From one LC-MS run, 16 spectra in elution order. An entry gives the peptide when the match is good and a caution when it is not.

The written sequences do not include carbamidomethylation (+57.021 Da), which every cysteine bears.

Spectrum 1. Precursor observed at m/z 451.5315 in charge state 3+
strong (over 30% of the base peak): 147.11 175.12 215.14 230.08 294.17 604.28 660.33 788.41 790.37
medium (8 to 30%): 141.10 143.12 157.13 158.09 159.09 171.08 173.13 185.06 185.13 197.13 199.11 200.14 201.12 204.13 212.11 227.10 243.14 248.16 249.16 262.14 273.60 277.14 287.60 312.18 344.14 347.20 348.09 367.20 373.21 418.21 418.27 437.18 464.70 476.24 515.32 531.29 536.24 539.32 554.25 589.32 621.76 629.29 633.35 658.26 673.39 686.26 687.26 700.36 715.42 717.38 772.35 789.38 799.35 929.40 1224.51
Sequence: HRPELIEYDK, carrying an iron(III) ion in place of three protons (+52.911 Da) at an undetermined site
Probability: 90%
Alternative assignments: none in contention
Peak annotations:
y1	147.11
y2	262.14
b2-NH3	277.14
b2	294.17
b3-H2O	373.21
b7²⁺	464.70
y4-H2O	536.24
y4	554.25
a5	658.26
b5	686.26
b6	799.35

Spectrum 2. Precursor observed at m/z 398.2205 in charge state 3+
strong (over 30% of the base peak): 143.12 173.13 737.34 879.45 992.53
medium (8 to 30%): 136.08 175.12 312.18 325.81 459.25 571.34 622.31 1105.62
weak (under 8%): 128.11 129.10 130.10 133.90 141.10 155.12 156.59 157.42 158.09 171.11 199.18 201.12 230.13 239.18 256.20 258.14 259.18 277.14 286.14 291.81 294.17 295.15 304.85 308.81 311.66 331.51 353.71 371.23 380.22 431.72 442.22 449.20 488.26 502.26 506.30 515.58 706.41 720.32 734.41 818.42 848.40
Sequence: SIIK(+14.02)DYFHR
Probability: 90%
Alternative assignments: none in contention
Chemical formula: C56H85N15O14
Calculated mass: 1191.6400 Da
Explained intensity: 81%
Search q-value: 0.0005
Peak annotations:
Imm-Y	136.08
y2²⁺	156.59
y1-NH3	158.09
a2	173.13
y1	175.12
b2	201.12
y3²⁺	230.13
int IK(+14.02)	256.20
int K(+14.02)D	258.14
y2-H2O	294.17
y2-NH3	295.15
y4²⁺	311.66
y2	312.18
y7³⁺	331.51
int IK(+14.02)D	371.23
y6-NH3²⁺	431.72
y3-NH3	442.22
y3	459.25
b5	571.34
y4	622.31
a6	706.41
y5-NH3	720.32
b6	734.41
y5	737.34
y6	879.45
y7	992.53
y8	1105.62

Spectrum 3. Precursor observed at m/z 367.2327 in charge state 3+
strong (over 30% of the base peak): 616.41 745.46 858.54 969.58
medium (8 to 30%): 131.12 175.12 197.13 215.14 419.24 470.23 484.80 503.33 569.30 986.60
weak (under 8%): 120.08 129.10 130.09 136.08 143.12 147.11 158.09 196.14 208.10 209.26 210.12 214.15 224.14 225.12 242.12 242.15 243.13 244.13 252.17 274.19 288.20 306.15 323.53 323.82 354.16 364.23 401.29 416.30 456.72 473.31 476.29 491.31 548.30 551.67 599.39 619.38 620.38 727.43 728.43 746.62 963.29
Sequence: LQLELSK(+14.02)VR
Probability: 90%
Alternative assignments: none in contention
Chemical formula: C49H90N14O14
Calculated mass: 1098.6761 Da
Explained intensity: 75%
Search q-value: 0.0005
Peak annotations:
y1-NH3	158.09
y1	175.12
a2	214.15
int LE-CO	215.14
b2-H2O	224.14
b2-NH3	225.12
b2	242.15
int LE	243.13
y4²⁺	252.17
y2	274.19
y6-H2O²⁺	364.23
y3	416.30
y8-H2O²⁺	484.80
y4	503.33
y5-NH3	599.39
y5	616.41
y6-NH3	728.43
y6	745.46
y7	858.54
y8-NH3	969.58
y8	986.60

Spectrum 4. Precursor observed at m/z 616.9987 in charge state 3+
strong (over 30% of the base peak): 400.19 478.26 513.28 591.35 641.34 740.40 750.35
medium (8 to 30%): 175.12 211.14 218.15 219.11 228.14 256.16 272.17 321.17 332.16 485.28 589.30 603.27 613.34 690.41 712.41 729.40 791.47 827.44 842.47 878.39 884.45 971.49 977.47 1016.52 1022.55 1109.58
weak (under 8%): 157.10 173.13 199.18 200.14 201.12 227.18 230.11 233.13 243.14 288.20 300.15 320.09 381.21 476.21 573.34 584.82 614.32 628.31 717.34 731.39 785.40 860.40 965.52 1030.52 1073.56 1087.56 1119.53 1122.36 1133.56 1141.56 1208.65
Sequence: LNNLRESLM(+15.99)QFSKPR
Probability: 35%
Alternative assignments: none in contention
Peak annotations:
y1	175.12
a2	200.14
b2	228.14
y2	272.17
a6	712.41
b6	740.40
b7	827.44
y8	1022.55
b9	1087.56
y9	1109.58

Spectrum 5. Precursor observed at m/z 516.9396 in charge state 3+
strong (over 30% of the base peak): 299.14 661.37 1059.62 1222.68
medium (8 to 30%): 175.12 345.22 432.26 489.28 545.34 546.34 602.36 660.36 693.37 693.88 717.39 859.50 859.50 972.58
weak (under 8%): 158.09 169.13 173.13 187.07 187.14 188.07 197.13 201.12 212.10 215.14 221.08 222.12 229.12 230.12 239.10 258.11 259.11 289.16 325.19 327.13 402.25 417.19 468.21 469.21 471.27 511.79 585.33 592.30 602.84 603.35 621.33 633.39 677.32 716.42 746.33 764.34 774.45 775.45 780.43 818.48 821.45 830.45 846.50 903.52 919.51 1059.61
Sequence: YYYSIK(+14.02)DISIGGR
Probability: 90%
Alternative assignments: none in contention
Chemical formula: C72H109N17O21
Calculated mass: 1547.7984 Da
Explained intensity: 52%
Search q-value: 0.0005
Peak annotations:
y1-NH3	158.09
int SI-CO	173.13
y1	175.12
int SI	201.12
int DI	229.12
y3	289.16
a2	299.14
b2	327.13
y4	402.25
y5-H2O	471.27
y5	489.28
y6-NH3	585.33
y6	602.36
y11-H2O²⁺	602.84
y12²⁺	693.37
y7	717.39
y8	859.50
y9	972.58
y10	1059.62
y11	1222.68

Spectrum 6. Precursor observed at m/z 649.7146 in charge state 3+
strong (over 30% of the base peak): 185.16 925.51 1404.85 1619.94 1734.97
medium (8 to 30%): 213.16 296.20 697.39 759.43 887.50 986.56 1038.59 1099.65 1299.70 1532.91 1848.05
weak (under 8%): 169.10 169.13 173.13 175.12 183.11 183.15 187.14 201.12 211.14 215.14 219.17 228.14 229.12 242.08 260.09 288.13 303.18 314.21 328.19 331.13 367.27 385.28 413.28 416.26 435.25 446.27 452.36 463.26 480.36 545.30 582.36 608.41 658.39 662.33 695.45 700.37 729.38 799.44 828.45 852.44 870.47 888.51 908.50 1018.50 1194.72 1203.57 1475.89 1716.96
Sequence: VLDSGAPIK(+28.03)IPVGPETLGR
Probability: 90%
Alternative assignments: none in contention
Chemical formula: C88H151N23O26
Calculated mass: 1946.1201 Da
Explained intensity: 70%
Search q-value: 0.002
Peak annotations:
int AP	169.10
y1	175.12
int PI-CO	183.15
a2	185.16
int TL-CO	187.14
int LD-CO	201.12
int PI	211.14
b2	213.16
int TL	215.14
int LD	229.12
int DSG-H2O	242.08
int DSG	260.09
b3	328.19
int DSGA	331.13
int PIK(+28.03)	367.27
y4	446.27
y9²⁺	463.26
int PIK(+28.03)I	480.36
y7	729.38
y8	828.45
y9	925.51
y10	1038.59
y11	1194.72
y13	1404.85
y14	1475.89
y15	1532.91
y16	1619.94
y17-H2O	1716.96
y17	1734.97
y18	1848.05

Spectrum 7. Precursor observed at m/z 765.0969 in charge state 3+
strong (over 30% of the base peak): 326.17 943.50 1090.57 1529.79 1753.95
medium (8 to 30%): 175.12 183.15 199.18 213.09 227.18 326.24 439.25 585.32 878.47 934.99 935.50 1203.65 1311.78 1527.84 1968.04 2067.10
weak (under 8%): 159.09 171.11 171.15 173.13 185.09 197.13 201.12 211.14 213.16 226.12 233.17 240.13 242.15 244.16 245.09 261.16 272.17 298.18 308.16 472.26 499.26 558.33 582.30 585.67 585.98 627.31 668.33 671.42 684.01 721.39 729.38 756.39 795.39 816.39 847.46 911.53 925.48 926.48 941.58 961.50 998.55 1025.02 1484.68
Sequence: LLVVDPETDEQLQK(+14.02)LGVQVR
Probability: 85%
Alternative assignments: none in contention
Chemical formula: C101H173N27O33
Calculated mass: 2292.2689 Da
Explained intensity: 39%
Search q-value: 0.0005
Peak annotations:
y1	175.12
a2	199.18
b2	227.18
b3	326.24
y5	558.33
y6	671.42
y16-NH3²⁺	926.48
y16²⁺	934.99
y8	941.58
y11	1311.78
y13	1527.84
y15	1753.95
y17	1968.04
y18	2067.10

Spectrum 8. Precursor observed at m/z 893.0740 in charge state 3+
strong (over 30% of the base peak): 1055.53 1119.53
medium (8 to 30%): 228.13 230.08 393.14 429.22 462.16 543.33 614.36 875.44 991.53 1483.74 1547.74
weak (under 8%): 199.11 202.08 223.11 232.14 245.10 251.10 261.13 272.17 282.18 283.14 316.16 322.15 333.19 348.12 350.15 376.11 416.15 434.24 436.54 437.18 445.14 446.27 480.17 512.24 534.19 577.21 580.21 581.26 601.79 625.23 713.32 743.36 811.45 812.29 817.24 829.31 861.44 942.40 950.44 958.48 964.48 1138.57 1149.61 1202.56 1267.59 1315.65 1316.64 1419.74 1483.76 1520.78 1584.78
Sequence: NDYSYWLSTPALM(+15.99)PM(+15.99)NM(+15.99)APITGR
Probability: 35%
Alternative assignments: NDYSYWLSTPALM(+15.99)P(+15.99)MNM(+15.99)APITGR (25%); NDYSYWLSTP(+15.99)ALMPM(+15.99)NM(+15.99)APITGR (10%); NDYSYWLSTP(+15.99)ALMP(+15.99)MNM(+15.99)APITGR (5%)
Same sequence; the site is what is uncertain.
Peak annotations under the best match:
int TP	199.11
a2	202.08
int YS-CO	223.11
b2	230.08
y2	232.14
int M(+15.99)P	245.10
int YS	251.10
int LM(+15.99)	261.13
int PAL	282.18
y3-NH3	316.16
int YW-CO	322.15
y3	333.19
int YW	350.15
b3-NH3	376.11
b3	393.14
y8-H2O²⁺	429.22
int SYW	437.18
y4	446.27
b4-H2O	462.16
b4	480.17
y5	543.33
int PM(+15.99)NM(+15.99)A	577.21
y6	614.36
b5-H2O	625.23
b6-NH3	812.29
b6	829.31
y8	875.44
b7	942.40
y9-CH4SO	958.48
y10-CH4SO	1055.53
y10	1119.53
y11-CH4SO	1202.56
y12-CH4SO	1315.65
y14-CH4SO	1483.74
y14	1547.74
y15-CH4SO	1584.78

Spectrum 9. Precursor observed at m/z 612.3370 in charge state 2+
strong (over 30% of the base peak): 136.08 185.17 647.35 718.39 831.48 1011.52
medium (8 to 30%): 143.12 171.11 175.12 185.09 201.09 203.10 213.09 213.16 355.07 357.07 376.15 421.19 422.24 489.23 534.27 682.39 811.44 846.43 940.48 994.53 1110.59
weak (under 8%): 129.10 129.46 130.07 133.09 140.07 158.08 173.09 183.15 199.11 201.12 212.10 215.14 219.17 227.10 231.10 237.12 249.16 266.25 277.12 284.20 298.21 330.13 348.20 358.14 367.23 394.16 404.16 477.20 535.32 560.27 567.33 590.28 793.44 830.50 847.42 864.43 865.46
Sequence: IVAEEFLK(+14.02)NF
Probability: 80%
Alternative assignments: none in contention
Peak annotations:
a2	185.17
b2	213.16
b3	284.20
int AEE	330.13
y3	422.24
int AEEF	477.20
y4	535.32
y5	682.39
y6	811.44
y7	940.48
y8	1011.52
y9	1110.59

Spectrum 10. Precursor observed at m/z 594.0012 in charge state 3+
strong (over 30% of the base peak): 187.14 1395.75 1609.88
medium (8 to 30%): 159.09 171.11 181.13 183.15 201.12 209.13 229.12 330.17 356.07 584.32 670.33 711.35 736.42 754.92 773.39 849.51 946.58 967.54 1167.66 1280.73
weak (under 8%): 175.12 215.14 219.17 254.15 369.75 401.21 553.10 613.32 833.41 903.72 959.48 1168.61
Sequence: GITIDISLWK(+14.02)FE(+14.02)TTK
Probability: 25%
Alternative assignments: GITIDISLWK(+14.02)FETTK(+14.02) (10%)
Same sequence; the site is what is uncertain.
Peak annotations under the best match:
Imm-W	159.09
b2	171.11
int IT-CO	187.14
int IS	201.12
int IT	215.14
int ID	229.12
b3-H2O	254.15
int TID	330.17
y9²⁺	584.32
y12²⁺	754.92
y7	967.54
y9	1167.66
y10	1280.73
y11	1395.75
y13	1609.88

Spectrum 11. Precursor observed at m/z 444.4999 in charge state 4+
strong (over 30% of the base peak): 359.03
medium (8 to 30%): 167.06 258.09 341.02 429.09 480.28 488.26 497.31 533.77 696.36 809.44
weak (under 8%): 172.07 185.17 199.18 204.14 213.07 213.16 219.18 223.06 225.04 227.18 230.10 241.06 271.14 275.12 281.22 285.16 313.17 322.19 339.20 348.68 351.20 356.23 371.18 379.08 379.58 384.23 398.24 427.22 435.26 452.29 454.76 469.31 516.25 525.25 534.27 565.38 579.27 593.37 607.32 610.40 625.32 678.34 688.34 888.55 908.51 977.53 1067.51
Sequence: no reliable match

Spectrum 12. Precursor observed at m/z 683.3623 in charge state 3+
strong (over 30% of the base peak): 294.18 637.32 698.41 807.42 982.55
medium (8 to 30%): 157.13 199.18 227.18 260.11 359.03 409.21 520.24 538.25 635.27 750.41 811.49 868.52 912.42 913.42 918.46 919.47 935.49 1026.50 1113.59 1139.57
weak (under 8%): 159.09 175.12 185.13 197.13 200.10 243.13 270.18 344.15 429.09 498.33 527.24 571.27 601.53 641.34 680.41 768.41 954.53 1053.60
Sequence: LK(+14.02)LEAELGNMQGLVEDFK
Probability: 70%
Alternative assignments: LKLE(+14.02)AELGNMQGLVEDFK (15%)
Same sequence; the site is what is uncertain.
Peak annotations under the best match:
int LE	243.13
int MQ	260.11
y2	294.18
y3	409.21
b4	498.33
y4-H2O	520.24
y4	538.25
y5	637.32
b12-NH3²⁺	641.34
b6-H2O	680.41
b6	698.41
y6	750.41
y7	807.42
b7	811.49
b8	868.52
y8-NH3	918.46
y8	935.49
b9	982.55
b10	1113.59

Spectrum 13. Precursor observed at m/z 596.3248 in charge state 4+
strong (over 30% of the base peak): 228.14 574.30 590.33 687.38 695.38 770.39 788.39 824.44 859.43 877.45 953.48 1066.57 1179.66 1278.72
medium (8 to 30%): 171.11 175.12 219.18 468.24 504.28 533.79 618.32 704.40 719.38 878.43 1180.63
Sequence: K(+14.02)FDVNTSAVQVLIEHIGNLDR
Probability: 75%
Alternative assignments: KFD(+14.02)VNTSAVQVLIEHIGNLDR (10%)
Same sequence; the site is what is uncertain.
Peak annotations under the best match:
int AV	171.11
y1	175.12
int VQ	228.14
y8-H2O²⁺	468.24
b4	504.28
y9²⁺	533.79
y5	574.30
y10²⁺	590.33
b5	618.32
y6	687.38
y12-NH3²⁺	695.38
b6	719.38
y7	824.44
b8-H2O	859.43
b8	877.45
y8	953.48
y9	1066.57
y10	1179.66
y11	1278.72

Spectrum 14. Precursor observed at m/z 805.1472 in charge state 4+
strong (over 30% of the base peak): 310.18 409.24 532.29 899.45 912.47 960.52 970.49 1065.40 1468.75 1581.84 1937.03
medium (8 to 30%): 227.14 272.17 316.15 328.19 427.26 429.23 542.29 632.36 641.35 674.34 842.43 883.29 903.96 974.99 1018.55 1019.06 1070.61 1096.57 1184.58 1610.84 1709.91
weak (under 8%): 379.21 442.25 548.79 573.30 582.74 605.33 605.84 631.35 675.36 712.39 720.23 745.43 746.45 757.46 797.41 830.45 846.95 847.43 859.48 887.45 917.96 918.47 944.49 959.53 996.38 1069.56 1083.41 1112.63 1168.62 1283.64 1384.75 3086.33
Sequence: M(+15.99)PCAEDYLSVVLNQLCVLHE(+14.02)K(+14.02)TPVSDR
Probability: 65%
Alternative assignments: MP(+15.99)CAEDYLSVVLNQLCVLHE(+14.02)K(+14.02)TPVSDR (20%)
Same sequence; the site is what is uncertain.
Peak annotations under the best match:
y9²⁺	548.79
y5	573.30
y10²⁺	605.33
y6	674.34
y18³⁺	712.39
b6	720.23
y14-NH3²⁺	846.95
b7	883.29
y15-NH3²⁺	903.96
y15²⁺	912.47
b8	996.38
y17²⁺	1018.55
b9-H2O	1065.40
b9	1083.41
y9	1096.57
y12	1468.75
y13	1581.84
y14	1709.91
y16	1937.03

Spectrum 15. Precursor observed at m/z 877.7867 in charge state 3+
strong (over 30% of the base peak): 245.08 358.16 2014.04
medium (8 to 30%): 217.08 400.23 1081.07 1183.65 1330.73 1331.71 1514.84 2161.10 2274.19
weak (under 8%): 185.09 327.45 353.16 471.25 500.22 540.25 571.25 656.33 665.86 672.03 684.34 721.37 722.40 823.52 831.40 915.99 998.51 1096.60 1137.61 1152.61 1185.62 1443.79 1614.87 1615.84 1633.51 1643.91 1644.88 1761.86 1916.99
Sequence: DELLFPSWEALFSGSEGPLK(+28.03)PGAR
Probability: 85%
Alternative assignments: none in contention
Chemical formula: C122H183N29O36
Calculated mass: 2630.3381 Da
Explained intensity: 89%
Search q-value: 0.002
Peak annotations:
int PS	185.09
a2	217.08
b2	245.08
b3	358.16
y4	400.23
b4	471.25
int PSWE	500.22
int PSWEA	571.25
y13²⁺	665.86
y14²⁺	722.40
y8	823.52
y19-H2O²⁺	998.51
y20²⁺	1081.07
y11	1096.60
y21²⁺	1137.61
y12	1183.65
y22-NH3²⁺	1185.62
y13	1330.73
y14	1443.79
y15	1514.84
y18	1916.99
y19	2014.04
y20	2161.10
y21	2274.19

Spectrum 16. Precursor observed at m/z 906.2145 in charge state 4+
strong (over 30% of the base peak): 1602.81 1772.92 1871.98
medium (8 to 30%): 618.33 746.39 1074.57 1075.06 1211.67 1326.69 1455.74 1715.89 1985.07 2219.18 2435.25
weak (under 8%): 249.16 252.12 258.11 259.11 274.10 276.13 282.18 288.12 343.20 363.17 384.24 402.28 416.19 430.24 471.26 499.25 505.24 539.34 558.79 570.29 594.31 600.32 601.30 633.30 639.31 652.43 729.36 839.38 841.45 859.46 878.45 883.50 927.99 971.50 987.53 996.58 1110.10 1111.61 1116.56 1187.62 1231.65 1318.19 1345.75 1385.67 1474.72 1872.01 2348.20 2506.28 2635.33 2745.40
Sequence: FQSAAIGALQEASEAYLVGLFEDTNLCAIHAK(+14.02)R(+14.02)
Probability: 85%
Alternative assignments: none in contention
Chemical formula: C161H253N43O50S
Calculated mass: 3620.8297 Da
Explained intensity: 90%
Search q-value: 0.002
Peak annotations:
int QE	258.11
b2-NH3	259.11
b2	276.13
int EAS	288.12
int SAAI	343.20
b3	363.17
y3	402.28
b4-H2O	416.19
b5	505.24
y4	539.34
b6-H2O	600.32
b6-NH3	601.30
b6	618.33
y5	652.43
b8-NH3	729.36
b8	746.39
b9-H2O	841.45
b9	859.46
y15-NH3²⁺	878.45
y7	883.50
y16-NH3²⁺	927.99
b10	987.53
y8	996.58
y18²⁺	1074.57
y19²⁺	1110.10
b11	1116.56
b12	1187.62
y10	1211.67
y23²⁺	1318.19
y11	1326.69
b14-H2O	1385.67
y12	1455.74
b15	1474.72
y13	1602.81
y14	1715.89
y15	1772.92
y16	1871.98
y17	1985.07
y19	2219.18
y20	2348.20
y21	2435.25
y22	2506.28
y23	2635.33
y24-H2O	2745.40

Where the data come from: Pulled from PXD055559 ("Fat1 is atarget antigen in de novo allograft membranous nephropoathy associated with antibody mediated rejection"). Organism: Homo sapiens. The study searched for the target antigen of PLA2R-negative de novo membranous nephropathy in kidney allografts by laser microdissection of glomeruli and mass spectrometry. Glomeruli from de novo membranous nephropathy cases with concurrent antibody-mediated rejection were analysed. Recorded for this sample: material: kidney allograft glomeruli (laser-microdissected, FFPE). Digestion of the proteins employed trypsin. MS instrument: Q Exactive.